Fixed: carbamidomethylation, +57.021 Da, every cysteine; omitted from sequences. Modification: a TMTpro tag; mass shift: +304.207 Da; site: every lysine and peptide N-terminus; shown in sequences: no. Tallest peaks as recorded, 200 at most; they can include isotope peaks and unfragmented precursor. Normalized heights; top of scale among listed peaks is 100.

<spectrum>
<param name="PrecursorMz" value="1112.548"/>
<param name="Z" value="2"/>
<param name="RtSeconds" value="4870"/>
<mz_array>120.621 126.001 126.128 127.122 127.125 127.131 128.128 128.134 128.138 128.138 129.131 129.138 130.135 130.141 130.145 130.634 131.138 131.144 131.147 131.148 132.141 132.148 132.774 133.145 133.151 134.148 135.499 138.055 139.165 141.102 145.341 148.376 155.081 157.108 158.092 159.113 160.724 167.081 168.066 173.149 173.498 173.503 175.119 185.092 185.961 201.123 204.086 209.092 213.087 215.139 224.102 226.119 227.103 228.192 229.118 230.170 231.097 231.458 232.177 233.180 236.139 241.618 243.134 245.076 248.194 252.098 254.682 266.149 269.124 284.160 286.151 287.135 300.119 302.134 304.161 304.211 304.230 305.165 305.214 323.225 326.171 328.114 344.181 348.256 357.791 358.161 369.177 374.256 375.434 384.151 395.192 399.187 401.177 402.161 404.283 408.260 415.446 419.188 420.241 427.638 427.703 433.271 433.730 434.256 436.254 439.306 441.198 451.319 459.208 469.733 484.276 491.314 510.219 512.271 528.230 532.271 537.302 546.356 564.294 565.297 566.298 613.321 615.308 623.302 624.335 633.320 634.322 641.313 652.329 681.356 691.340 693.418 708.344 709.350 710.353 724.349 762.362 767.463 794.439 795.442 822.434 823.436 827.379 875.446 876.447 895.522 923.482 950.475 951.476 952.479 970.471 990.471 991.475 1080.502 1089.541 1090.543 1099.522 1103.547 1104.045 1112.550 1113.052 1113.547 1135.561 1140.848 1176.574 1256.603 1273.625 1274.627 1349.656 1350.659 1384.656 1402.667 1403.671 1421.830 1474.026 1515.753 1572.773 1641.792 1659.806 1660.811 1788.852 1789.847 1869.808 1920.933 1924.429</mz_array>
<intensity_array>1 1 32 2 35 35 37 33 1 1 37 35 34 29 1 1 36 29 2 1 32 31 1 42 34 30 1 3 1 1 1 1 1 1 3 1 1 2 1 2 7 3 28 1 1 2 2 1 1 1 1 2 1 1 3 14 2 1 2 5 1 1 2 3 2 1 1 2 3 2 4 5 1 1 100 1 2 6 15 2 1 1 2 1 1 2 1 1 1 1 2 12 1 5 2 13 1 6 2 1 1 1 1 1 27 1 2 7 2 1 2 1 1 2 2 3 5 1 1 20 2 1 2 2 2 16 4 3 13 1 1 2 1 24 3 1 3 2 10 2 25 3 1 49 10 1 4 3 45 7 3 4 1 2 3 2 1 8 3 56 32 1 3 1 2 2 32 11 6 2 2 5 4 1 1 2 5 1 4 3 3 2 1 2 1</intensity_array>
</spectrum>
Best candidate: MESGIEPSVDLETLDER [near certain, 99%]
PTMs: only the fixed ones
Calculated monoisotopic mass: 2223.0901 Da
Intensity explained: 90%
Organism: Rattus norvegicus
Precursor neutral mass: 2223.081 Da
Fragment ions:
- 126.128: reporter
- 127.122: reporter
- 127.125: reporter
- 127.131: reporter
- 128.128: reporter
- 128.134: reporter
- 128.138: reporter
- 128.138: reporter
- 129.131: reporter
- 129.138: reporter
- 130.135: reporter
- 130.141: reporter
- 130.145: reporter
- 131.138: reporter
- 131.144: reporter
- 131.147: reporter
- 131.148: reporter
- 132.141: reporter
- 132.148: reporter
- 133.145: reporter
- 133.151: reporter
- 134.148: reporter
- 157.108: y1-H2O
- 158.092: y1-NH3
- 167.081: internal PS-H2O
- 175.119: y1
- 185.092: internal PS
- 201.123: internal DL-CO
- 209.092: internal EP-H2O
- 213.087: internal ET-H2O
- 215.139: internal TL
- 227.103: internal EP
- 229.118: internal DL
- 231.097: internal ET
- 243.134: internal IE
- 245.076: internal DE
- 266.149: internal PSV-H2O
- 284.160: internal PSV
- 286.151: y2-H2O
- 287.135: y2-NH3
- 302.134: internal SVD
- 304.161: y2
- 305.165: y2 isotope
- 305.214: intact tag
- 326.171: internal LET-H2O
- 344.181: internal LET
- 358.161: internal DLE
- 399.187: internal PSVD
- 401.177: y3-H2O
- 402.161: y3-NH3
- 408.260: a1
- 419.188: y3
- 436.254: b1
- 459.208: internal DLET
- 512.271: internal PSVDL
- 532.271: y4
- 537.302: a2
- 565.297: b2
- 566.298: b2 isotope
- 615.308: y5-H2O
- 624.335: a3
- 633.320: y5
- 634.322: y5 isotope
- 641.313: internal PSVDLE
- 652.329: b3
- 681.356: a4
- 691.340: b4-H2O
- 709.350: b4
- 710.353: b4 isotope
- 762.362: y6
- 794.439: a5
- 795.442: a5 isotope
- 822.434: b5
- 823.436: b5 isotope
- 875.446: y7
- 876.447: y7 isotope
- 923.482: a6
- 951.476: b6
- 952.479: b6 isotope
- 990.471: y8
- 991.475: y8 isotope
- 1089.541: y9
- 1090.543: y9 isotope
- 1103.547: prec-H2O^2+
- 1104.045: prec-H2O^2+ isotope
- 1112.550: prec^2+
- 1113.052: prec^2+ isotope
- 1113.547: prec^2+ 2nd isotope
- 1135.561: b8
- 1176.574: y10
- 1256.603: y11-NH3
- 1273.625: y11
- 1274.627: y11 isotope
- 1349.656: b10
- 1350.659: b10 isotope
- 1384.656: y12-H2O
- 1402.667: y12
- 1403.671: y12 isotope
- 1515.753: y13
- 1572.773: y14
- 1641.792: y15-H2O
- 1659.806: y15
- 1660.811: y15 isotope
- 1788.852: y16
- 1789.847: y16 isotope
- 1920.933: b15

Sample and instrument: Sample: Rattus norvegicus. Conditions of this sample: material: whole brain. Digestion of the proteins employed trypsin. How were the spectra acquired? On Orbitrap Fusion, using HCD.